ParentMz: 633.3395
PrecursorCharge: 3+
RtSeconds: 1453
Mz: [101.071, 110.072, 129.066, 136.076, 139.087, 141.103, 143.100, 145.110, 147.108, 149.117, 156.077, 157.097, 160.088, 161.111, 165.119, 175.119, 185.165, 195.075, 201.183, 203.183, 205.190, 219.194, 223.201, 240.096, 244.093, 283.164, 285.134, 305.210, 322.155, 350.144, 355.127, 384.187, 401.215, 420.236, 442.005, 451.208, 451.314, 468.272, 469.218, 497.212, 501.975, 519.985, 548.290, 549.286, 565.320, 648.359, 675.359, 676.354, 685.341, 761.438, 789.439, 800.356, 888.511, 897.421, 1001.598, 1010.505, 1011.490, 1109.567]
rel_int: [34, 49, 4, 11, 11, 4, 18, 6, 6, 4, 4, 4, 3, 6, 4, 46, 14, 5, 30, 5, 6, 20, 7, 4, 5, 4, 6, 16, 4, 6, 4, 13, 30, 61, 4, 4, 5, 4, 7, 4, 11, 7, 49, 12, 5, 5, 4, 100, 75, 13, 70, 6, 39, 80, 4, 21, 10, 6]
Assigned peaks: {"175.119": "y1 +R", "401.215": "y3 +PE", "685.341": "y5 +HF", "800.356": "y6 +D", "897.421": "y7 +P", "1010.505": "y8 +L", "1109.567": "y9 +V", "420.236": "b1 +(+304.21)-D", "548.290": "b2 +Q", "676.354": "b3 +Q", "789.439": "b4 +L", "888.511": "b5 +V", "1001.598": "b6 +L", "384.187": "y3-17", "648.359": "a3", "285.134": "HF internal", "350.144": "PDH internal", "497.212": "PDHF internal", "101.071": "immonium Q", "110.072": "immonium H"}
Suggested sequence: (+304.21)-DQQLVLPDHFPER (prob. 0.99)
Formula: C78[13C]7H132N23[15N]O25
Intensity explained: 70%
Neutral mass: 1896.997 Da
Stretches of unproven order: H9-F10, P11-E12

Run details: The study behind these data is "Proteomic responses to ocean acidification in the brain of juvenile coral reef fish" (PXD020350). This sample is of Acanthochromis polyacanthus origin. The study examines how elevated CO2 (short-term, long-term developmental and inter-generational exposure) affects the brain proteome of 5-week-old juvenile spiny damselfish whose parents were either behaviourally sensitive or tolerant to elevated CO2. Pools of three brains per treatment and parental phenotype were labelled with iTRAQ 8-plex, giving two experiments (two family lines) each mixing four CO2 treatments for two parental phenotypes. Sample conditions: material: whole brain; time: juvenile, 5 weeks old; extract: protein, tryptic peptides, SCX fractionated; mixed channels: control and elevated CO2 (short-term, long-term, inter-generational) for sensitive and tolerant parental phenotypes. Digestion was done with trypsin. The experiment used Q Exactive HF as its mass spectrometer.